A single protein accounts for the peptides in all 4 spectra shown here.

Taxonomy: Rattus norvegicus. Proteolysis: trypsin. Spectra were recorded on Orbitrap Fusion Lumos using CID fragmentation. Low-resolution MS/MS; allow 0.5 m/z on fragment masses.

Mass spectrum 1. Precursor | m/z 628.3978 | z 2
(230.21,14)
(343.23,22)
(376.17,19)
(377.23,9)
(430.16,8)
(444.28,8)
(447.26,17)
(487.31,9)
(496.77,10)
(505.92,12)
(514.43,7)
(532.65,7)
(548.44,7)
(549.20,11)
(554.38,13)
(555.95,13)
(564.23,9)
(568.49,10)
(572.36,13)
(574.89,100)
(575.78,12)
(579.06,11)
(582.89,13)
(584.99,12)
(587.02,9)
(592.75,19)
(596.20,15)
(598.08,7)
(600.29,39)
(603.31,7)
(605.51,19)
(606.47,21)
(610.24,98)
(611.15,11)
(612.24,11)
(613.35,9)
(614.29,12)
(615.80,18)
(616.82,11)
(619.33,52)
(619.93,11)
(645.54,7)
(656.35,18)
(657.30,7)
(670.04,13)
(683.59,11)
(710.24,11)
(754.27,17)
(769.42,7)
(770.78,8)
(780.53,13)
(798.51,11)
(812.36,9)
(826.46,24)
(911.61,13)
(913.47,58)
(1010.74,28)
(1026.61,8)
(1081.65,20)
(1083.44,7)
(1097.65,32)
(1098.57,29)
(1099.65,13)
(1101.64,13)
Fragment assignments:
mz,ion
656.35,y6
769.42,y7
826.46,y8
913.47,y9
343.23,b1
430.16,b2
487.31,b3
600.29,b4
798.51,b6
911.61,b7
1010.74,b8
1081.65,b9
780.53,b6-H2O
572.36,a4
619.33,p-H2O²⁺
657.30,y6 M+1
Rank 1: (tmt)-LSGLPTLVAR
Confidence: almost certain, 99%

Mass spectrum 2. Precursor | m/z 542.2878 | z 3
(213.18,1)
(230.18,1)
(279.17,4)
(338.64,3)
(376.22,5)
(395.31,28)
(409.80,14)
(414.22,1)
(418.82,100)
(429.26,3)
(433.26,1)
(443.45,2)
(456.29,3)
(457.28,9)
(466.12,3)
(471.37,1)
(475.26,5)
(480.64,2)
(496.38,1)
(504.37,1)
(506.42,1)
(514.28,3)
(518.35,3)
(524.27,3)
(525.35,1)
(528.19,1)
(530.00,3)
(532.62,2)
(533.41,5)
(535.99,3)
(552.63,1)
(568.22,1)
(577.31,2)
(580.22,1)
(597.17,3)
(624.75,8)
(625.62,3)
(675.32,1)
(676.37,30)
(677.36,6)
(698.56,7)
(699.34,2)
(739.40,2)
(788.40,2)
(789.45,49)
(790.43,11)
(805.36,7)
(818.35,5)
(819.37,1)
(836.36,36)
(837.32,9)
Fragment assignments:
mz,ion
836.36,y7
418.82,y7²⁺
475.26,y8²⁺
624.75,y11²⁺
676.37,b4
789.45,b5
395.31,b5²⁺
530.00,b8²⁺
818.35,y7-H2O
409.80,y7-H2O²⁺
677.36,b4 M+1
790.43,b5 M+1
819.37,y7-H2O M+1
837.32,y7 M+1
Rank 1: (tmt)-FAEVLPDGTYQR
Confidence: almost certain, 99%

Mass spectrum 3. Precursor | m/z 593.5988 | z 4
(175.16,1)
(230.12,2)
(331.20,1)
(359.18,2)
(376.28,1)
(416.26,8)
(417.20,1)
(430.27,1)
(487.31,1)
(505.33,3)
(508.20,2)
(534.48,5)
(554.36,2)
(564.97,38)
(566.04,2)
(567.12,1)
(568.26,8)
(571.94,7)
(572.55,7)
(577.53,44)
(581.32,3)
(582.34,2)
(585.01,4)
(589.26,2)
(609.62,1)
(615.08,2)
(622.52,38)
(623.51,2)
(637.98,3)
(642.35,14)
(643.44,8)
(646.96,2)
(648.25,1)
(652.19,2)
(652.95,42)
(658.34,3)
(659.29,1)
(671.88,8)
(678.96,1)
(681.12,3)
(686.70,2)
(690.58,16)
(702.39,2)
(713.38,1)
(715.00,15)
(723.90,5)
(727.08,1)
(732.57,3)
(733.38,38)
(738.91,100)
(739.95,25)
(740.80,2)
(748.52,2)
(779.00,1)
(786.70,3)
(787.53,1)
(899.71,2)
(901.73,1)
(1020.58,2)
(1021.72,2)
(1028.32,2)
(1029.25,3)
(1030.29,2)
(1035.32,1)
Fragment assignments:
mz,ion
416.26,y3
642.35,y5
671.88,y13³⁺
359.18,b1
658.34,b4
577.53,b9³⁺
652.95,b11³⁺
690.58,b12³⁺
733.38,b13³⁺
564.97,y7²⁺ or b6²⁺
622.52,y8²⁺ or b7²⁺
417.20,y3 M+1
659.29,b4 M+1
Rank 1: (tmt)-EAVEK(tmt)LDK(tmt)EPEIQR
Confidence: almost certain, 99%

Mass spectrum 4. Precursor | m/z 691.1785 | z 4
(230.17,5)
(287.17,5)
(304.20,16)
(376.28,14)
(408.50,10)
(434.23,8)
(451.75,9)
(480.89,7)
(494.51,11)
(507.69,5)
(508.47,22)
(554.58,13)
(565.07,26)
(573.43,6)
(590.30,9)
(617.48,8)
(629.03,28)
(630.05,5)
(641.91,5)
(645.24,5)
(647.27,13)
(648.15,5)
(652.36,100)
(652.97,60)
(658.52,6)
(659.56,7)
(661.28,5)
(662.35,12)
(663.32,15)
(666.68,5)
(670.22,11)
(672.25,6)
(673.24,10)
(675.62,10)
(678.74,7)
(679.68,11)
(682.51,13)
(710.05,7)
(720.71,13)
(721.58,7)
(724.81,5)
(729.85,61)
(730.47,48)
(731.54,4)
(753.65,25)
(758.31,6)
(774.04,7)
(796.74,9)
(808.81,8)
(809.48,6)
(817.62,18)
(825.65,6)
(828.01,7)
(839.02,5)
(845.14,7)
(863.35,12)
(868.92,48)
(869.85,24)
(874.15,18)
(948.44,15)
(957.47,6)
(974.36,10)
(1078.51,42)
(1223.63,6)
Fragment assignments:
mz,ion
376.28,y1
480.89,y4²⁺
554.58,y5²⁺
652.36,y7²⁺
710.05,y8²⁺
753.65,y9²⁺
817.62,y10²⁺
874.15,y11²⁺
974.36,y13²⁺
408.50,b3²⁺
451.75,b4²⁺
508.47,b5²⁺
565.07,b6²⁺
629.03,b7²⁺
729.85,b9²⁺
828.01,b11²⁺
663.32,b8-H2O²⁺
658.52,a2
Rank 1: (tmt)-K(tmt)VESIIQSDPVFNLK(tmt)K(tmt)
Confidence: almost certain, 99%

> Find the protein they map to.
Peroxisomal acyl-coenzyme A oxidase 2 (Acox2, P97562).

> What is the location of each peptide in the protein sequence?
KVESIIQSDPVFNLKK (52-67), FAEVLPDGTYQR (271-282), LSGLPTLVAR (420-429), EAVEKLDKEPEIQR (557-570).

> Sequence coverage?
Coverage: 52 of 681 residues, 8%.